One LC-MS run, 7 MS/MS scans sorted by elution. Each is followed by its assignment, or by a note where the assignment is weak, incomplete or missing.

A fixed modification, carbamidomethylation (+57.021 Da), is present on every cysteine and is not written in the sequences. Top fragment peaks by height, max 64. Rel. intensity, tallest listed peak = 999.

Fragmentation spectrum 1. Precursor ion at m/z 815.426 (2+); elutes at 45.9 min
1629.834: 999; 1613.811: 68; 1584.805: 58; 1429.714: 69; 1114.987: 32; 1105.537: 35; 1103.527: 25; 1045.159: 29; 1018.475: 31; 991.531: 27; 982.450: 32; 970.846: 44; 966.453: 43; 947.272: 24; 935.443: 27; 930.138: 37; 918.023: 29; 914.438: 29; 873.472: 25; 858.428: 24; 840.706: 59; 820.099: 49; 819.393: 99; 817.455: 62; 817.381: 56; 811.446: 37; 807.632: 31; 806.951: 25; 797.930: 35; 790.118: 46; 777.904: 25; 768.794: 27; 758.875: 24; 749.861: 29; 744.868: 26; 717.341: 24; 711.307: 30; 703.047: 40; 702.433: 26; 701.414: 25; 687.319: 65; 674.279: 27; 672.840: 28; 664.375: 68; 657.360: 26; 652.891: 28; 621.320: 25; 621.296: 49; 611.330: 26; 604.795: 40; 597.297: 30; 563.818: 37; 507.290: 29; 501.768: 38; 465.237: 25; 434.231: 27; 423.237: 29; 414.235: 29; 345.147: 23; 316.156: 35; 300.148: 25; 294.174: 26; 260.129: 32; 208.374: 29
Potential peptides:
- VTVNIHFPTVEDMK | 0.90
Molecular formula: C73H116N18O22S | Protein: SRPBCC domain-containing protein (D1632_03070, A0A3M7LDZ8) | Protein positions: 125-138 | Residues the ladder does not order: V1-T2, V3-N4, P8-T9, V10-K14
Peak labels:
1629.834: 999 = p; 1613.811: 68 = unassigned; 1584.805: 58 = unassigned; 1429.714: 69 = y12; 1114.987: 32 = unassigned; 1105.537: 35 = unassigned; 1103.527: 25 = y9; 1045.159: 29 = unassigned; 1018.475: 31 = unassigned; 991.531: 27 = b9-H2O; 982.450: 32 = unassigned; 970.846: 44 = unassigned; 966.453: 43 = y8; 947.272: 24 = unassigned; 935.443: 27 = unassigned; 930.138: 37 = unassigned; 918.023: 29 = unassigned; 914.438: 29 = unassigned; 873.472: 25 = unassigned; 858.428: 24 = unassigned; 840.706: 59 = unassigned; 820.099: 49 = unassigned; 819.393: 99 = y7; 817.455: 62 = unassigned; 817.381: 56 = unassigned; 811.446: 37 = b7; 807.632: 31 = unassigned; 806.951: 25 = unassigned; 797.930: 35 = unassigned; 790.118: 46 = unassigned; 777.904: 25 = unassigned; 768.794: 27 = unassigned; 758.875: 24 = unassigned; 749.861: 29 = unassigned; 744.868: 26 = unassigned; 717.341: 24 = unassigned; 711.307: 30 = unassigned; 703.047: 40 = unassigned; 702.433: 26 = unassigned; 701.414: 25 = unassigned; 687.319: 65 = unassigned; 674.279: 27 = unassigned; 672.840: 28 = unassigned; 664.375: 68 = b6; 657.360: 26 = unassigned; 652.891: 28 = unassigned; 621.320: 25 = unassigned; 621.296: 49 = y5; 611.330: 26 = unassigned; 604.795: 40 = unassigned; 597.297: 30 = unassigned; 563.818: 37 = unassigned; 507.290: 29 = unassigned; 501.768: 38 = unassigned; 465.237: 25 = unassigned; 434.231: 27 = unassigned; 423.237: 29 = unassigned; 414.235: 29 = b4; 345.147: 23 = unassigned; 316.156: 35 = unassigned; 300.148: 25 = unassigned; 294.174: 26 = unassigned; 260.129: 32 = unassigned; 208.374: 29 = unassigned

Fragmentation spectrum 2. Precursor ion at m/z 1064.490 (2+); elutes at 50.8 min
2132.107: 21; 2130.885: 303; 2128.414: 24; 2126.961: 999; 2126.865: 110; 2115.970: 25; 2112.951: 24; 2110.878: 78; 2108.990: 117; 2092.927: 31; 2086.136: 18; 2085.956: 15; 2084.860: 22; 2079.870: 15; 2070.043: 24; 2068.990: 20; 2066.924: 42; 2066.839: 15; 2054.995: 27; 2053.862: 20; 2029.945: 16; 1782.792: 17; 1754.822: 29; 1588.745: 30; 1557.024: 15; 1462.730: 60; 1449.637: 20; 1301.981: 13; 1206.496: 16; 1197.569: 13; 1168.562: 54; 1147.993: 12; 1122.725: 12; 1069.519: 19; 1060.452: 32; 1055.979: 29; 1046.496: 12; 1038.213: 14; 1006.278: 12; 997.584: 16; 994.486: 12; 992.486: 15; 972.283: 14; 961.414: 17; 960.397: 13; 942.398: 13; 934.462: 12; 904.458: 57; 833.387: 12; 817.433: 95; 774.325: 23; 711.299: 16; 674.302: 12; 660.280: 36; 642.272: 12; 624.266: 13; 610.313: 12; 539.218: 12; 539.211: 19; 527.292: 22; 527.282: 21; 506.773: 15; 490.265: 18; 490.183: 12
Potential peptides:
- EASSDGINWTYSPMVDISR | 0.90
Molecular formula: C91H138N24O33S | Protein: Periplasmic beta-glucosidase (bglX, A0A3M7L6Z4) | Protein positions: 153-171 | Residues the ladder does not order: E1-D5, G6-I7, T10-Y11, P13-V15, D16-R19
Peak labels:
2132.107: 21 = unassigned; 2130.885: 303 = unassigned; 2128.414: 24 = unassigned; 2126.961: 999 = unassigned; 2126.865: 110 = unassigned; 2115.970: 25 = unassigned; 2112.951: 24 = unassigned; 2110.878: 78 = unassigned; 2108.990: 117 = unassigned; 2092.927: 31 = unassigned; 2086.136: 18 = unassigned; 2085.956: 15 = unassigned; 2084.860: 22 = unassigned; 2079.870: 15 = unassigned; 2070.043: 24 = unassigned; 2068.990: 20 = unassigned; 2066.924: 42 = unassigned; 2066.839: 15 = unassigned; 2054.995: 27 = unassigned; 2053.862: 20 = unassigned; 2029.945: 16 = unassigned; 1782.792: 17 = unassigned; 1754.822: 29 = unassigned; 1588.745: 30 = unassigned; 1557.024: 15 = unassigned; 1462.730: 60 = unassigned; 1449.637: 20 = unassigned; 1301.981: 13 = unassigned; 1206.496: 16 = b11-H2O; 1197.569: 13 = unassigned; 1168.562: 54 = y10; 1147.993: 12 = unassigned; 1122.725: 12 = unassigned; 1069.519: 19 = unassigned; 1060.452: 32 = unassigned; 1055.979: 29 = p-NH3(2+); 1046.496: 12 = unassigned; 1038.213: 14 = unassigned; 1006.278: 12 = unassigned; 997.584: 16 = unassigned; 994.486: 12 = unassigned; 992.486: 15 = unassigned; 972.283: 14 = unassigned; 961.414: 17 = unassigned; 960.397: 13 = b9; 942.398: 13 = b9-H2O; 934.462: 12 = unassigned; 904.458: 57 = y8; 833.387: 12 = unassigned; 817.433: 95 = y7; 774.325: 23 = b8; 711.299: 16 = unassigned; 674.302: 12 = unassigned; 660.280: 36 = b7; 642.272: 12 = b7-H2O; 624.266: 13 = unassigned; 610.313: 12 = unassigned; 539.218: 12 = unassigned; 539.211: 19 = unassigned; 527.292: 22 = unassigned; 527.282: 21 = unassigned; 506.773: 15 = unassigned; 490.265: 18 = y4; 490.183: 12 = b5

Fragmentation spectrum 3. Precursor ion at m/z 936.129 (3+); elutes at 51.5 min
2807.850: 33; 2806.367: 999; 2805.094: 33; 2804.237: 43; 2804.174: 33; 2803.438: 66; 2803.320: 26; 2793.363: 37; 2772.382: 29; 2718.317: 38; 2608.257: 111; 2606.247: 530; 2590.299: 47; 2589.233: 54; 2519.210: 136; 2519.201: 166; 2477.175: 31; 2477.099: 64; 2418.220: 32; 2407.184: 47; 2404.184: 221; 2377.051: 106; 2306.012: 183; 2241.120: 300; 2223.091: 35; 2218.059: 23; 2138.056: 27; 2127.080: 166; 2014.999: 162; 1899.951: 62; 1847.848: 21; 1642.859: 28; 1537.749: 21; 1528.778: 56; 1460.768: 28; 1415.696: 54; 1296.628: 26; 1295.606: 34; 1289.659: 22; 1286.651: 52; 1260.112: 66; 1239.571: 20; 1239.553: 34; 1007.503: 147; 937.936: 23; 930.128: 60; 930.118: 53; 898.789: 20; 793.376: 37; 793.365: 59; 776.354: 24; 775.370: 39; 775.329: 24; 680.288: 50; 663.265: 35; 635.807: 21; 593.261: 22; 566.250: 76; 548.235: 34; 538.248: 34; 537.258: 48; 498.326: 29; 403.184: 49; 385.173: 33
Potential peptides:
- SLSDYNINEEIIEDGHSFNANALIK | 0.90
Molecular formula: C122H188N32O44 | Protein: dITP/XTP pyrophosphatase (rdgB, A0A3M7L966) | Protein positions: 30-54 | Residues the ladder does not order: S1-L2, E9-I11, D14-K25
Peak labels:
2807.850: 33 = unassigned; 2806.367: 999 = p; 2805.094: 33 = unassigned; 2804.237: 43 = unassigned; 2804.174: 33 = unassigned; 2803.438: 66 = unassigned; 2803.320: 26 = unassigned; 2793.363: 37 = unassigned; 2772.382: 29 = unassigned; 2718.317: 38 = unassigned; 2608.257: 111 = unassigned; 2606.247: 530 = y23; 2590.299: 47 = unassigned; 2589.233: 54 = y23-NH3; 2519.210: 136 = unassigned; 2519.201: 166 = y22; 2477.175: 31 = unassigned; 2477.099: 64 = unassigned; 2418.220: 32 = unassigned; 2407.184: 47 = unassigned; 2404.184: 221 = y21; 2377.051: 106 = unassigned; 2306.012: 183 = unassigned; 2241.120: 300 = y20; 2223.091: 35 = unassigned; 2218.059: 23 = unassigned; 2138.056: 27 = unassigned; 2127.080: 166 = y19; 2014.999: 162 = unassigned; 1899.951: 62 = y17; 1847.848: 21 = unassigned; 1642.859: 28 = unassigned; 1537.749: 21 = unassigned; 1528.778: 56 = y14; 1460.768: 28 = unassigned; 1415.696: 54 = y13; 1296.628: 26 = unassigned; 1295.606: 34 = unassigned; 1289.659: 22 = unassigned; 1286.651: 52 = y12; 1260.112: 66 = y22(2+); 1239.571: 20 = unassigned; 1239.553: 34 = unassigned; 1007.503: 147 = y18(2+); 937.936: 23 = unassigned; 930.128: 60 = unassigned; 930.118: 53 = p-H2O(3+); 898.789: 20 = unassigned; 793.376: 37 = b7; 793.365: 59 = unassigned; 776.354: 24 = b7-NH3; 775.370: 39 = b7-H2O; 775.329: 24 = unassigned; 680.288: 50 = b6; 663.265: 35 = b6-NH3; 635.807: 21 = unassigned; 593.261: 22 = unassigned; 566.250: 76 = b5; 548.235: 34 = b5-H2O; 538.248: 34 = unassigned; 537.258: 48 = unassigned; 498.326: 29 = unassigned; 403.184: 49 = b4; 385.173: 33 = b4-H2O

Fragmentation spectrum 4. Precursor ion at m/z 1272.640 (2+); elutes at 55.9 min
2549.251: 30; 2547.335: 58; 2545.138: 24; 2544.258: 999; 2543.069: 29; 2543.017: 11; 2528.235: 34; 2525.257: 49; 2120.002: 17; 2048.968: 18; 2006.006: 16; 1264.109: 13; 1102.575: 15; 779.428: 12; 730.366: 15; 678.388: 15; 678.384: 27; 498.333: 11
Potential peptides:
- ETEKELYFSFTNYITPGTIYK | 0.60
- something else | 0.40
Peak labels:
2549.251: 30 = unassigned; 2547.335: 58 = unassigned; 2545.138: 24 = unassigned; 2544.258: 999 = p; 2543.069: 29 = unassigned; 2543.017: 11 = unassigned; 2528.235: 34 = unassigned; 2525.257: 49 = unassigned; 2120.002: 17 = unassigned; 2048.968: 18 = unassigned; 2006.006: 16 = unassigned; 1264.109: 13 = p-NH3(2+); 1102.575: 15 = unassigned; 779.428: 12 = y7; 730.366: 15 = b6; 678.388: 15 = unassigned; 678.384: 27 = y6; 498.333: 11 = unassigned

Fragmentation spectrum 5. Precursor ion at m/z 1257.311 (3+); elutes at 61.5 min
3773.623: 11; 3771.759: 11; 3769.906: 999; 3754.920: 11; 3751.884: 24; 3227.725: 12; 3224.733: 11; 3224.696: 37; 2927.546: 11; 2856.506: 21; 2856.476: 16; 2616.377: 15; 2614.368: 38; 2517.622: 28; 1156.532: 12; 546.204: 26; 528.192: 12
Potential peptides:
- EADETPLSAELPQSVYLDIIEADPGVKGNTATNALK | 0.60
- something else | 0.40
Peak labels:
3773.623: 11 = unassigned; 3771.759: 11 = unassigned; 3769.906: 999 = p; 3754.920: 11 = unassigned; 3751.884: 24 = unassigned; 3227.725: 12 = unassigned; 3224.733: 11 = unassigned; 3224.696: 37 = y31; 2927.546: 11 = y28; 2856.506: 21 = y27; 2856.476: 16 = unassigned; 2616.377: 15 = unassigned; 2614.368: 38 = y25; 2517.622: 28 = unassigned; 1156.532: 12 = b11; 546.204: 26 = b5; 528.192: 12 = b5-H2O

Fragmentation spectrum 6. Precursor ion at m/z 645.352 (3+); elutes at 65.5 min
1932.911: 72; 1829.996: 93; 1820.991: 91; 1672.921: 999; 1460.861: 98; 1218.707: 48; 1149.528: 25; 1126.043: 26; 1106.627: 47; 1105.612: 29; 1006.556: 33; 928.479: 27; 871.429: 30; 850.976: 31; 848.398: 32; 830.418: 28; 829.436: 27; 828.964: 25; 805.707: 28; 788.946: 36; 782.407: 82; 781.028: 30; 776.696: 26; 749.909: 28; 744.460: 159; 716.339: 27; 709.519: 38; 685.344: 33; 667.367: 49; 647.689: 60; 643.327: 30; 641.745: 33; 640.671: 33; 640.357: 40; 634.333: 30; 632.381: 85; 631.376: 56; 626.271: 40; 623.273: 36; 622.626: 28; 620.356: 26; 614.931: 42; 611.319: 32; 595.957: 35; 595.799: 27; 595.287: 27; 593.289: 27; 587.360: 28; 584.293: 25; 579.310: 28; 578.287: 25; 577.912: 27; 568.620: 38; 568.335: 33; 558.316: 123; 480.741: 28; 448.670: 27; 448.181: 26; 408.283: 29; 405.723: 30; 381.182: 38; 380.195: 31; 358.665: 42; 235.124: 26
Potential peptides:
- NFPDNKLVDFLQSIGVK | 0.90
Molecular formula: C89H140N22O26 | Residues the ladder does not order: N1-F2, P3-D4, N5-K6, D9-F10, Q12-K17
Peak labels:
1932.911: 72 = unassigned; 1829.996: 93 = unassigned; 1820.991: 91 = unassigned; 1672.921: 999 = y15; 1460.861: 98 = y13; 1218.707: 48 = y11; 1149.528: 25 = unassigned; 1126.043: 26 = unassigned; 1106.627: 47 = unassigned; 1105.612: 29 = y10; 1006.556: 33 = y9; 928.479: 27 = b8; 871.429: 30 = unassigned; 850.976: 31 = unassigned; 848.398: 32 = unassigned; 830.418: 28 = unassigned; 829.436: 27 = b7; 828.964: 25 = unassigned; 805.707: 28 = unassigned; 788.946: 36 = unassigned; 782.407: 82 = unassigned; 781.028: 30 = unassigned; 776.696: 26 = unassigned; 749.909: 28 = unassigned; 744.460: 159 = y7; 716.339: 27 = b6; 709.519: 38 = unassigned; 685.344: 33 = unassigned; 667.367: 49 = unassigned; 647.689: 60 = unassigned; 643.327: 30 = b11-H2O(2+); 641.745: 33 = unassigned; 640.671: 33 = unassigned; 640.357: 40 = unassigned; 634.333: 30 = unassigned; 632.381: 85 = unassigned; 631.376: 56 = y6; 626.271: 40 = unassigned; 623.273: 36 = unassigned; 622.626: 28 = unassigned; 620.356: 26 = unassigned; 614.931: 42 = unassigned; 611.319: 32 = unassigned; 595.957: 35 = unassigned; 595.799: 27 = b10(2+); 595.287: 27 = unassigned; 593.289: 27 = unassigned; 587.360: 28 = unassigned; 584.293: 25 = unassigned; 579.310: 28 = unassigned; 578.287: 25 = unassigned; 577.912: 27 = unassigned; 568.620: 38 = unassigned; 568.335: 33 = unassigned; 558.316: 123 = y15(3+); 480.741: 28 = unassigned; 448.670: 27 = unassigned; 448.181: 26 = unassigned; 408.283: 29 = unassigned; 405.723: 30 = unassigned; 381.182: 38 = unassigned; 380.195: 31 = unassigned; 358.665: 42 = b6(2+); 235.124: 26 = unassigned

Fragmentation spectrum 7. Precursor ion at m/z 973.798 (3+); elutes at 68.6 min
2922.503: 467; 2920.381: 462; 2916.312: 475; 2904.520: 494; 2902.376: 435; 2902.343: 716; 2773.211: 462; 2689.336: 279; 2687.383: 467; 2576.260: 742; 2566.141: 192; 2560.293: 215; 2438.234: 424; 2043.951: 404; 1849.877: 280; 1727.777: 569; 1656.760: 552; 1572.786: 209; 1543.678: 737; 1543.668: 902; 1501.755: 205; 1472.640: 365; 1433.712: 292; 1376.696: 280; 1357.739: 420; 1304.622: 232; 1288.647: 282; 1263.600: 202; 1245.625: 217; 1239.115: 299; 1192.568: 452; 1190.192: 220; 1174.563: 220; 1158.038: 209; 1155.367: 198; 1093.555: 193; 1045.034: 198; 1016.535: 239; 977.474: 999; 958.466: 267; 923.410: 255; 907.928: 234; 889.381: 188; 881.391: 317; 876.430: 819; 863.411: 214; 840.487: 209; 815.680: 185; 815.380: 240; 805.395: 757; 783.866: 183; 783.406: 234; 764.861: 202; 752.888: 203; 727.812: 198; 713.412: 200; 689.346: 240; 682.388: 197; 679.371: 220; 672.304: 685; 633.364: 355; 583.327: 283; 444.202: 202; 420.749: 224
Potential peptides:
- GSHYYLAMYWAEALASQTADTEIAEK | 0.90
Molecular formula: C131H191N31O43S | Protein: Isocitrate dehydrogenase [NADP] (D1632_09180, A0A3M7LB53) | Protein positions: 657-682 | Residues the ladder does not order: G1-M8, Y9-A11, D20-E25
Peak labels:
2922.503: 467 = unassigned; 2920.381: 462 = unassigned; 2916.312: 475 = unassigned; 2904.520: 494 = unassigned; 2902.376: 435 = unassigned; 2902.343: 716 = unassigned; 2773.211: 462 = b25; 2689.336: 279 = unassigned; 2687.383: 467 = unassigned; 2576.260: 742 = unassigned; 2566.141: 192 = unassigned; 2560.293: 215 = unassigned; 2438.234: 424 = unassigned; 2043.951: 404 = b18; 1849.877: 280 = unassigned; 1727.777: 569 = b15; 1656.760: 552 = b14; 1572.786: 209 = unassigned; 1543.678: 737 = unassigned; 1543.668: 902 = b13; 1501.755: 205 = unassigned; 1472.640: 365 = b12; 1433.712: 292 = unassigned; 1376.696: 280 = y13; 1357.739: 420 = unassigned; 1304.622: 232 = unassigned; 1288.647: 282 = unassigned; 1263.600: 202 = y12; 1245.625: 217 = unassigned; 1239.115: 299 = unassigned; 1192.568: 452 = y11; 1190.192: 220 = unassigned; 1174.563: 220 = y11-H2O; 1158.038: 209 = unassigned; 1155.367: 198 = unassigned; 1093.555: 193 = unassigned; 1045.034: 198 = unassigned; 1016.535: 239 = unassigned; 977.474: 999 = y9; 958.466: 267 = unassigned; 923.410: 255 = b8; 907.928: 234 = b16(2+); 889.381: 188 = unassigned; 881.391: 317 = unassigned; 876.430: 819 = y8; 863.411: 214 = unassigned; 840.487: 209 = unassigned; 815.680: 185 = unassigned; 815.380: 240 = unassigned; 805.395: 757 = y7; 783.866: 183 = unassigned; 783.406: 234 = unassigned; 764.861: 202 = unassigned; 752.888: 203 = unassigned; 727.812: 198 = b12-H2O(2+); 713.412: 200 = unassigned; 689.346: 240 = unassigned; 682.388: 197 = unassigned; 679.371: 220 = unassigned; 672.304: 685 = b11(2+); 633.364: 355 = unassigned; 583.327: 283 = unassigned; 444.202: 202 = unassigned; 420.749: 224 = unassigned

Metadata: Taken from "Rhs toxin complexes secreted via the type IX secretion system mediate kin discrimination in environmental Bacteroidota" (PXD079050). Species of origin: Chryseobacterium nematophagum. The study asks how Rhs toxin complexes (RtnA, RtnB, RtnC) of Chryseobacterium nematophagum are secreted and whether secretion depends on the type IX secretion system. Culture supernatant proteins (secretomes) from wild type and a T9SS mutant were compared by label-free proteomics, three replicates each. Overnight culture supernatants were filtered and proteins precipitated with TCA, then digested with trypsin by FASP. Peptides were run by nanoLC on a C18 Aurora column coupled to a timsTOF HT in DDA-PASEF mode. Conditions of this sample: material: culture supernatant (secreted proteins); time: overnight culture; extract: TCA precipitation. The digesting enzyme was trypsin. Mass spectrometer: timsTOF HT.